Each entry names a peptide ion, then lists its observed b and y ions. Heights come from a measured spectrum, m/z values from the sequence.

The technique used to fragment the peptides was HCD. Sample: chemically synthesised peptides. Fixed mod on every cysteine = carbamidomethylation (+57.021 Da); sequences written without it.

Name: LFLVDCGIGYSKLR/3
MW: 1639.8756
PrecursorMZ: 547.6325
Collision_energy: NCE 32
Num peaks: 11
175.119 842 y1
261.160 999 b2
527.279 203 y9^2
584.793 737 y10^2
634.327 759 y11^2
690.869 811 y12^2
723.415 828 y6
764.403 361 y13^2
893.520 345 y8
1053.551 225 y9
1168.578 309 y10

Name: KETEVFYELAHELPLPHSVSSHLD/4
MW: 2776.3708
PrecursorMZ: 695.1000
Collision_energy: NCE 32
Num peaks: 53
134.045 78 y1
247.129 796 y2
258.145 310 b2
359.193 102 b3
384.188 352 y3
441.209 306 y8^2
471.220 216 y4
488.235 145 b4
489.736 995 y9^2
492.905 33 b12^3
513.743 49 b8^2
523.267 304 y14^3
546.278 34 y10^2
546.946 104 y15^3
558.252 382 y5
570.285 105 b9^2
584.641 98 y16^3
587.304 326 b5
594.804 279 y11^2
651.346 231 y12^2
657.320 326 y6
674.333 332 b11^2
678.683 110 b17^3
707.693 199 b18^3
715.867 126 y13^2
731.032 126 y19^3
734.372 377 b6
738.854 813 b12^2
740.716 54 b19^3
744.352 999 y7
764.055 223 y20^3
769.727 82 b20^3
784.397 333 y14^2
795.396 971 b13^2
798.737 74 b21^3
807.069 50 y21^3
819.915 186 y15^2
840.752 144 y22^3
843.922 243 b14^2
844.424 341 b22^3
876.457 93 y16^2
881.411 363 y8
897.435 161 b7
900.464 539 b15^2
940.979 75 y17^2
978.464 519 y9
1022.510 123 y18^2
1026.478 277 b8
1096.045 101 y19^2
1139.562 92 b9
1188.601 264 y11
1210.599 166 b10
1301.685 75 y12

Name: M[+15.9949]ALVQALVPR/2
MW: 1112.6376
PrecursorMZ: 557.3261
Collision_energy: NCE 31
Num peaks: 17
175.119 88 y1
219.080 577 b2
272.172 371 y2
332.164 722 b3
342.214 29 y6^2
371.240 188 y3
391.748 16 y7^2
431.232 106 b4
484.324 171 y4
555.361 413 y5
559.291 20 b5
630.328 44 b6
683.420 894 y6
743.412 25 b7
782.488 999 y7
895.572 558 y8
966.609 121 y9

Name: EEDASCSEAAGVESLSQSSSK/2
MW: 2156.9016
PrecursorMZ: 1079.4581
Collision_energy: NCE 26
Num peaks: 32
147.113 24 y1
234.145 49 y2
259.092 25 b2
321.177 121 y3
374.119 58 b3
408.209 223 y4
445.157 62 b4
532.189 112 b5
536.267 116 y5
623.299 404 y6
692.219 63 b6
736.384 117 y7
779.251 68 b7
813.867 16 y16^2
823.416 383 y8
857.383 21 y17^2
908.294 85 b8
950.415 20 y19^2
952.458 628 y9
979.331 120 b9
1050.368 149 b10
1051.527 144 y10
1107.390 73 b11
1108.548 999 y11
1179.585 648 y12
1206.458 94 b12
1250.622 582 y13
1335.500 28 b13
1379.665 222 y14
1466.697 353 y15
1626.728 178 y16
1713.760 143 y17

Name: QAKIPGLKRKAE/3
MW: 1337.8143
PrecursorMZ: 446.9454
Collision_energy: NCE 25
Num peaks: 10
148.060 301 y1
200.103 94 b2
219.098 89 y2
316.198 72 y5^2
449.777 999 y8^2
506.319 337 y9^2
570.367 467 y10^2
605.885 220 y11^2
631.389 131 y5
898.547 144 y8

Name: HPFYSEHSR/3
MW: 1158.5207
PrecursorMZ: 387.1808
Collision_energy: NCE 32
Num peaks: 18
175.119 461 y1
200.109 303 y3^2
235.119 442 b2
262.151 609 y2
264.630 35 y4^2
308.146 63 y5^2
382.187 270 b3
389.678 122 y6^2
399.210 907 y3
463.212 70 y7^2
511.738 68 y8^2
528.253 210 y4
545.251 42 b4
615.284 861 y5
632.283 48 b5
761.325 135 b6
778.348 999 y6
925.416 667 y7

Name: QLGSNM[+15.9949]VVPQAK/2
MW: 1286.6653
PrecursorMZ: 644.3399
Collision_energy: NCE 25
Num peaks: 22
147.113 35 y1
218.150 61 y2
242.150 115 b2
299.171 19 b3
346.208 22 y3
386.203 6 b4
443.261 999 y4
451.742 31 y8^2
495.258 15 y9^2
523.769 26 y10^2
542.330 156 y5
580.311 33 y11^2
641.398 87 y6
647.282 5 b6
746.350 28 b7
788.433 74 y7
845.419 102 b8
902.476 54 y8
989.508 27 y9
1046.530 248 y10
1141.567 5 b11
1159.614 8 y11

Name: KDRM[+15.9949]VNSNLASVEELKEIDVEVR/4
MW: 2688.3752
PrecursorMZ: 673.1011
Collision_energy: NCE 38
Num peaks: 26
175.119 999 y1
244.129 112 b2
274.187 671 y2
380.692 61 b6^2
403.230 129 y3
424.208 70 b7^2
481.230 219 b8^2
494.277 152 y8^2
502.298 646 y4
537.772 136 b9^2
568.286 93 b15^3
573.290 65 b10^2
616.806 127 b11^2
617.325 547 y5
646.334 54 b5
666.340 136 b12^2
679.862 69 y11^2
729.396 92 y12^2
730.409 555 y6
760.377 94 b6
772.912 202 y13^2
808.430 208 y14^2
859.452 995 y7
961.452 108 b8
987.547 471 y8
1229.674 89 y10

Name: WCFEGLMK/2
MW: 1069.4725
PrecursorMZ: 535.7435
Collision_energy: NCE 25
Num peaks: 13
147.113 137 y1
278.153 126 y2
347.117 300 b2
391.237 21 y3
442.704 44 y7^2
448.259 155 y4
494.186 19 b3
577.301 175 y5
623.228 18 b4
724.370 999 y6
793.334 8 b6
884.400 755 y7
924.374 20 b7

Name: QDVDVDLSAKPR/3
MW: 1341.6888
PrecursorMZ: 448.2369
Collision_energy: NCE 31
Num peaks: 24
175.119 77 y1
200.637 11 y3^2
236.156 41 y4^2
244.093 77 b2
272.172 312 y2
279.672 281 y5^2
336.214 419 y6^2
343.161 24 b3
393.727 400 y7^2
400.267 201 y3
443.261 357 y8^2
458.188 24 b4
471.304 436 y4
500.775 774 y9^2
536.269 5 b10^2
550.309 192 y10^2
557.257 16 b5
558.336 999 y5
607.822 53 y11^2
671.420 254 y6
672.284 27 b6
786.447 387 y7
885.515 43 y8
1000.542 53 y9

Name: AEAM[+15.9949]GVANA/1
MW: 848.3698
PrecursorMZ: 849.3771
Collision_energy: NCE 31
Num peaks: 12
201.087 291 b2
204.098 161 y2
272.124 868 b3
275.135 178 y3
419.159 660 b4
431.225 98 y5
476.181 646 b5
575.249 999 b6
578.260 100 y6
646.286 430 b7
649.297 170 y7
760.329 70 b8